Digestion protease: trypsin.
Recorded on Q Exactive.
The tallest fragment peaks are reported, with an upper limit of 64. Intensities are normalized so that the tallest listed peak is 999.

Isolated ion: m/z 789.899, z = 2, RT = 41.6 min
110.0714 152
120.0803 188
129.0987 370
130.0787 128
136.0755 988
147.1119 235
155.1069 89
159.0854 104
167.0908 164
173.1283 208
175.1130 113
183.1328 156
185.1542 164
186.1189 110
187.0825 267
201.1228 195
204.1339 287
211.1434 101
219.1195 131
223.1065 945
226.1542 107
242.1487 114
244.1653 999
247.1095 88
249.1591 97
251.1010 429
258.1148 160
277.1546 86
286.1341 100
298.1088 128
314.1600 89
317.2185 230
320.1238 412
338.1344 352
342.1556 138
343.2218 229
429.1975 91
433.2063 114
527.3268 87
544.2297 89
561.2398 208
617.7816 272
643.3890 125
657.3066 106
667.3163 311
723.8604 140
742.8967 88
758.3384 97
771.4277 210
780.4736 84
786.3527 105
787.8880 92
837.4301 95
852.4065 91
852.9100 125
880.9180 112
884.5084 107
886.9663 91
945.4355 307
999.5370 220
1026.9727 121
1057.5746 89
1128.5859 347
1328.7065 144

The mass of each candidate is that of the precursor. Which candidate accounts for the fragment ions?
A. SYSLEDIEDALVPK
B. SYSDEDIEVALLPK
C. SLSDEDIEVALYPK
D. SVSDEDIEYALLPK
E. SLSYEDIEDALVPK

Answer: A (SYSLEDIEDALVPK). Count of matched b and y ions: 9 for A, 5 for B, 3 for C, 2 for D and 7 for E.

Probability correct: 99%
Peaks accounted for: 244.1653 is y2 | 136.0755 is Y immonium | 223.1065 is a2 | 251.1010 is b2 | 320.1238 is b3-H2O | 338.1344 is b3 | 1128.5859 is y10 | 147.1119 is y1 | 999.5370 is y9 | 771.4277 is y7 | 173.1283 is int. SL-CO | 201.1228 is int. SL | 1328.7065 is y12 | 433.2063 is b4-H2O | 884.5084 is y8 | 226.1542 is y2-H2O | 429.1975 is int. IEDA